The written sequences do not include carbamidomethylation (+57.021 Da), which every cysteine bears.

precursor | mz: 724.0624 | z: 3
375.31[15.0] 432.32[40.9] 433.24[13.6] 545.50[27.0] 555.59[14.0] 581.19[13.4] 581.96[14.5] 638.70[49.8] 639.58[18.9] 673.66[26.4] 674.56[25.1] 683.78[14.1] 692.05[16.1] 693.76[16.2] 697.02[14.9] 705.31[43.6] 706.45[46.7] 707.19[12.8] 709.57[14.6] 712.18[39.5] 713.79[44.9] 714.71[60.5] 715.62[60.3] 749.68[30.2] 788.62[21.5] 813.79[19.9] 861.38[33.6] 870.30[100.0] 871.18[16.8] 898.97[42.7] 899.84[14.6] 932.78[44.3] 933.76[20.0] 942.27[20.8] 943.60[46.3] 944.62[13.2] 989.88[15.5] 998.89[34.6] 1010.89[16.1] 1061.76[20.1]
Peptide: AVKPVVTSVEVEGSDGAIGSIR
How sure: highly likely
PTMs: none; Elemental formula: C93H160N26O33; Mass error: +0.6 ppm; Matched intensity: 51%; Bond coverage: 10 of 21; From protein: Bet v I/Major latex protein domain-containing protein (SELMODRAFT_164509, D8QP06); Protein positions: 32-53; Precursor neutral mass: 2169.165 Da
Annotated peaks: y3 at 375.31; y4 at 432.32; y5 at 545.50; y7 at 673.66; y8 at 788.62; y10 at 932.78; y11 at 1061.76; y12(2+) at 581.19; b10 at 1010.89; b11(2+) at 555.59; b14(2+) at 692.05; b15(2+) at 749.68; b17(2+) at 813.79; b18(2+) at 870.30; b19(2+) at 898.97; b20(2+) at 942.27; b21(2+) at 998.89; b18-18(2+) at 861.38; b21-18(2+) at 989.88; y4 iso1 at 433.24; y10 iso1 at 933.76

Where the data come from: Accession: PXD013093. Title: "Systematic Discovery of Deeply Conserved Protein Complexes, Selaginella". Source species: Selaginella moellendorffii. Sample details: run type: fraction series; material: green tissue; extract: native protein extract, size exclusion chromatography; fraction: SEC fraction 30. enzyme=trypsin. Data acquired on Orbitrap Fusion Lumos. Fragments were measured at unit resolution, so match them within 0.5 m/z.